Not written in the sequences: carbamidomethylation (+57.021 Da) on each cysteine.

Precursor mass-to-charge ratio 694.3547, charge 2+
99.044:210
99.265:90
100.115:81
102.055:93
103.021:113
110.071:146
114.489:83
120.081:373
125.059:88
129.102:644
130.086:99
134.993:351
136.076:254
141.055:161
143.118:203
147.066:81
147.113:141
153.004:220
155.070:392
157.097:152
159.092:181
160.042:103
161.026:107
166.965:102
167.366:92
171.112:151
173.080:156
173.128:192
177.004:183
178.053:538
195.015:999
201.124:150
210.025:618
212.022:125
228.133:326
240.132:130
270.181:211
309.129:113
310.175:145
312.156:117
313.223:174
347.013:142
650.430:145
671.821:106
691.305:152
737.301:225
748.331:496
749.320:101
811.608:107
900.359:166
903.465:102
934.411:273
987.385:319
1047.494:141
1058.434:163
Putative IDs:
#1 GIGLLWGPDCTAK | 99%
Mods: only the fixed ones; Chemical formula: C62H98N16O18S; Monoisotopic mass: 1386.6966 Da; Error: -1.2 ppm; Intensity explained: 26%; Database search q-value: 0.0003
Assignments:
m/z 129.102: y1-H2O
m/z 130.086: y1-NH3
m/z 143.118: a2
m/z 147.113: y1
m/z 159.092: imm. W
m/z 171.112: b2
m/z 201.124: y2-NH3
m/z 228.133: b3
m/z 691.305: y6
m/z 748.331: y7
m/z 934.411: y8
m/z 1047.494: y9

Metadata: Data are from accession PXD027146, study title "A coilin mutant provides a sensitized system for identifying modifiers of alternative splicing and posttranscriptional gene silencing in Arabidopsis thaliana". The sample comes from Arabidopsis thaliana. Sample details: strain: Col-0; material: seedlings; time: 2 weeks old. enzyme=trypsin. Precursors were fragmented using HCD; instrument: Q Exactive.